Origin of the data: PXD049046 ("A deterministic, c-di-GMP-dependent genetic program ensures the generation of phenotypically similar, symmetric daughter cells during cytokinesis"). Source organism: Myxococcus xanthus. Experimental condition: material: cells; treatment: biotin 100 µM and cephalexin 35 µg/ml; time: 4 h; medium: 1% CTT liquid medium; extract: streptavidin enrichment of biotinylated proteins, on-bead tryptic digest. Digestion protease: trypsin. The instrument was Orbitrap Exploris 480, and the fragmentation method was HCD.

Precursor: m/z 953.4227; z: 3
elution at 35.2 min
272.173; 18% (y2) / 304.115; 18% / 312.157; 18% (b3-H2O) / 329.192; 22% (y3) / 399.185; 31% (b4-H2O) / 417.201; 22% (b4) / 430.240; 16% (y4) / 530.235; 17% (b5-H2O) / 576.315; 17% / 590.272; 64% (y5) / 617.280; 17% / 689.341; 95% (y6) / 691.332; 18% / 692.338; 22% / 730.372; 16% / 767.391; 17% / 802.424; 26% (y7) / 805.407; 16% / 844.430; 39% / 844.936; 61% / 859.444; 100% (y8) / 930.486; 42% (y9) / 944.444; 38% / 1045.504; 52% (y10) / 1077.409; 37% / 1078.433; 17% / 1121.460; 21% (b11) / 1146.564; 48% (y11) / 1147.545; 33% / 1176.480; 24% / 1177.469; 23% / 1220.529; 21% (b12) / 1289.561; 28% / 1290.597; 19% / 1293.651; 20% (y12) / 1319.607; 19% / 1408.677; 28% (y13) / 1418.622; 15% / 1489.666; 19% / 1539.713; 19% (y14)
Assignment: DTLSMQDSGADVVMDFTDAGIVC[+57.0215]TGPR
Confidence: near certain
Chemical formula: C117H188N32O45S3
Mass error: -3.7 ppm
Share of listed intensity explained: 57%
Cleavages seen: 16 of 26
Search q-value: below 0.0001